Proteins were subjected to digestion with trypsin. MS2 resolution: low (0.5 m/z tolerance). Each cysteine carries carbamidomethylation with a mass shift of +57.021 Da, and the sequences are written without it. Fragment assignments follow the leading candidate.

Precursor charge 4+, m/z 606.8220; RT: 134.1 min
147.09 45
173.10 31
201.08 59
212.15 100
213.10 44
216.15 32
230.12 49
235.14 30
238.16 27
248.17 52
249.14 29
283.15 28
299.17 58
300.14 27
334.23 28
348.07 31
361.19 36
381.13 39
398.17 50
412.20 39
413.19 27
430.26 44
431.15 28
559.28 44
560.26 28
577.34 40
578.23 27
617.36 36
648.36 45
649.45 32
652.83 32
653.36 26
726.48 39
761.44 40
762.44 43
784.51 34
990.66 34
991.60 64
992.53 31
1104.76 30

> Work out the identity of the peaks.
147.09 -> y1, 173.10 -> a2, 201.08 -> b2, 248.17 -> y2, 361.19 -> y3, 430.26 -> b4, 559.28 -> b5-H2O or y5-H2O, 577.34 -> y5 or b5, 617.36 -> y11(2+), 648.36 -> y6, 761.44 -> y7, 990.66 -> y9

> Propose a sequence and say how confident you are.
  LSQTFPNADFAEITKLATDLTK, high

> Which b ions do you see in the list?
b2 and b4.